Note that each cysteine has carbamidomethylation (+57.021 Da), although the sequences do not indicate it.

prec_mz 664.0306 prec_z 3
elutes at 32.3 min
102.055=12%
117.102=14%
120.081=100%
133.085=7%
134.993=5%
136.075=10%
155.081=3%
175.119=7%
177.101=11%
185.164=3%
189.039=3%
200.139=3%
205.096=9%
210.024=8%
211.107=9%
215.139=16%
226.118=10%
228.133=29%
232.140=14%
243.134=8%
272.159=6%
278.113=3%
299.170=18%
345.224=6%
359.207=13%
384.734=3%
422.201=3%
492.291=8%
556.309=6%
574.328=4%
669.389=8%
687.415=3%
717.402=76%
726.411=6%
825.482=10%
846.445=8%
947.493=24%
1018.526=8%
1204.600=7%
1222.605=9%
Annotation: 102.055 E immonium, 120.081 F immonium, 175.119 y(1), 177.101 internal-GF-CO, 200.139 a(2), 205.096 internal-GF, 211.107 b(2)-NH3, 226.118 internal-PQ, 228.133 b(2), 232.140 y(2), 272.159 internal-SAL, 299.170 b(3), 345.224 y(3), 359.207 y(6)++, 492.291 y(4), 556.309 b(6), 669.389 b(7), 717.402 y(6), 825.482 b(9), 846.445 y(7), 947.493 y(8), 1018.526 y(9), 1204.600 y(11)-H2O
Ranking:
1. VQAVSALVGFATEPQFLGR, 99%
Theoretical neutral mass: 1989.0684 Da | Precursor error: +0.8 ppm | Intensity explained: 79% | Cleavages seen: 13 of 18 | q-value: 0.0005 | Protein: Talin rod domain-containing protein 1 (TLNRD1, Q9H1K6) | Protein's organism: Homo sapiens | Measured neutral mass: 1989.070 Da | Specificity: one end was not made by the enzyme | Order not shown by the fragments: V1-Q2, V4-A6, V8-G9, P14-Q15

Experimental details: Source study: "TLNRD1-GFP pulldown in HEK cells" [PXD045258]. The biological source of the sample is Homo sapiens. Recorded for this sample: strain: HEK293T; material: cell lysate; genotype: transient expression of GFP-TLNRD1; treatment: GFP-TLNRD1 bait; medium: DMEM with 10% fetal bovine serum; extract: GFP-Trap pulldown. Peptides were generated by digestion with trypsin. Setup: Orbitrap Fusion Lumos, HCD.